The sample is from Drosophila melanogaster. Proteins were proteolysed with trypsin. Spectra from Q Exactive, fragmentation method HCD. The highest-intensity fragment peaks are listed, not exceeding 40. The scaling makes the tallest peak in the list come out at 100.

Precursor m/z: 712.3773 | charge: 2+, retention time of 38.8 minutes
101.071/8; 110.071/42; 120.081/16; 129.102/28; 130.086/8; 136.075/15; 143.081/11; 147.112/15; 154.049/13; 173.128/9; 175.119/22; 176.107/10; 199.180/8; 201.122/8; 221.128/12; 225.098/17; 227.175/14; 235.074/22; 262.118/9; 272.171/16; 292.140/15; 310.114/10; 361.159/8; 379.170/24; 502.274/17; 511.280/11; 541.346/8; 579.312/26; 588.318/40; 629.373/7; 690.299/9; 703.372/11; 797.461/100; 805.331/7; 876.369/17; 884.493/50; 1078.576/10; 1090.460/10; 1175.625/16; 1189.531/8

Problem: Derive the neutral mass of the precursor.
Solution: With 1.00728 as the proton mass, (m/z − 1.00728) × 2 = 1422.740 Da.

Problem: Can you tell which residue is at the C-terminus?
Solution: Arginine (R)

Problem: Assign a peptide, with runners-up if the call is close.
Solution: FTPGHSPAGAGGVIR
Confidence in the match: near certain

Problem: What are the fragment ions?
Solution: y1 +R (175.119); y7 (629.373); y9 +PA (797.461); y10 +S (884.493); y11²⁺ +H (511.280); y12 +G (1078.576); y13 +P (1175.625); y13²⁺ (588.318); y11-H2O²⁺ (502.274); y13-H2O²⁺ (579.312); a2 (221.128); parent-H2O²⁺ (703.372); int(HS) (225.098); int(PGH) (292.140); int(PGHS) (379.170); Imm-H (110.071); Imm-F (120.081)

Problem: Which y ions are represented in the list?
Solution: y1, y7, y9, y10, y11, y12 and y13.

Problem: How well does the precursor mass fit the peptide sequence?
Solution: The calculated m/z is 712.3757, so the error is +2.3 ppm.